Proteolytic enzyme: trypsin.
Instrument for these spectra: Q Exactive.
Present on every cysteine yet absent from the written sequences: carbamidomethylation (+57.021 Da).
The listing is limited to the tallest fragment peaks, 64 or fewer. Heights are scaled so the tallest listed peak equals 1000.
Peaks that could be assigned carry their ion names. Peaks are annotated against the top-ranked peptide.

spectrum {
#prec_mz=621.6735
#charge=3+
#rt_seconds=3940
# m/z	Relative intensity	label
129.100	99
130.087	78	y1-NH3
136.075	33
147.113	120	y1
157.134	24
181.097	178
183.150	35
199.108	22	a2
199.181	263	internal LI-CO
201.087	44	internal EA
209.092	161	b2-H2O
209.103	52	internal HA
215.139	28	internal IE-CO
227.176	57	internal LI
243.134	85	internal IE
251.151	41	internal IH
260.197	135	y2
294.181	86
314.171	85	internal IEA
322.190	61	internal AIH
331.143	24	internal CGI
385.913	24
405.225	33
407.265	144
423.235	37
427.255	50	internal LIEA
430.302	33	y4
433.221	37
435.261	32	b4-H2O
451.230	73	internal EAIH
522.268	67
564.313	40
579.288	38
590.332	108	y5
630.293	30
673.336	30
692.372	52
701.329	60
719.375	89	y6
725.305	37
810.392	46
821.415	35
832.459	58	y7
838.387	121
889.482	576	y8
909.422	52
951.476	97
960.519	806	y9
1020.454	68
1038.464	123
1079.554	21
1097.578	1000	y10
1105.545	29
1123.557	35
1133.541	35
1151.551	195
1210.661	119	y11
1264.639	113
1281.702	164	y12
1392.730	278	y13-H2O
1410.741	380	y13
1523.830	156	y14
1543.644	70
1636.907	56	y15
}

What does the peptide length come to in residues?
Peptide length = 17 residues.

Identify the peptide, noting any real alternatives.
EPLIEAIHAGLECGIIK
How sure: high, 99%

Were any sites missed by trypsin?
None present.

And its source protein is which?
Cytosol non-specific dipeptidase (FUT82_00095, A0AAE6IR28, Treponema phagedenis), residues 418 to 434 (other genes whose proteins hold it: 1).

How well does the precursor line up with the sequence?
The calculated value is m/z 621.6730, and the resulting error is +0.8 ppm.